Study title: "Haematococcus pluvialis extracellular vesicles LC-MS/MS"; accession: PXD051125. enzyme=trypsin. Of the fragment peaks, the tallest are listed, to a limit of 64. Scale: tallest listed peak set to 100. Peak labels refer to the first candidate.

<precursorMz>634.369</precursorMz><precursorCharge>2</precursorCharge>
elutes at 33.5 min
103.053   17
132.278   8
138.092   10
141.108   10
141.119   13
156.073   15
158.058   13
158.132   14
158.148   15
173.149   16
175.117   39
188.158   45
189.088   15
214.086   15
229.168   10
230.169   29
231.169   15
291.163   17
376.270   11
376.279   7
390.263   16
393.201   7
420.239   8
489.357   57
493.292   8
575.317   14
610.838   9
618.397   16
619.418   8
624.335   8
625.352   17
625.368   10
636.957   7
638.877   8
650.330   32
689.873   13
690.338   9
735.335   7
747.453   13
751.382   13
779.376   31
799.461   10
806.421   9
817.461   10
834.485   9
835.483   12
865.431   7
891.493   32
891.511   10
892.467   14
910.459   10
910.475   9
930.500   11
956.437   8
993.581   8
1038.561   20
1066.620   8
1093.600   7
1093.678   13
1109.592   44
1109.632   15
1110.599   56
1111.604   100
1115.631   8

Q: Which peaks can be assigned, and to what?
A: 489.357 is y(2), 891.493 is y(6), 650.330 is b(4), 779.376 is b(5), 230.169 is intact tag, 618.397 is y(3), 892.467 is b(6), 747.453 is y(4), 751.382 is a(5), 625.368 is prec-18^2+, 817.461 is y(5)-17, 834.485 is y(5), 493.292 is a(3), 376.279 is y(1)

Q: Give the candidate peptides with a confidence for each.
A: [+229.1629]-FGSEELK[+229.1629] (confidence 98%)

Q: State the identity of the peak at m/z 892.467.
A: Assignment for m/z 892.467: b(6), i.e. the first 6 residues (FGSEEL), charge 1+.

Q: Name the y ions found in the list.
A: y1, y2, y3, y4, y5 and y6.

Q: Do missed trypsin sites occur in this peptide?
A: Zero missed sites.

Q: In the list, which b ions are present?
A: b4, b5 and b6.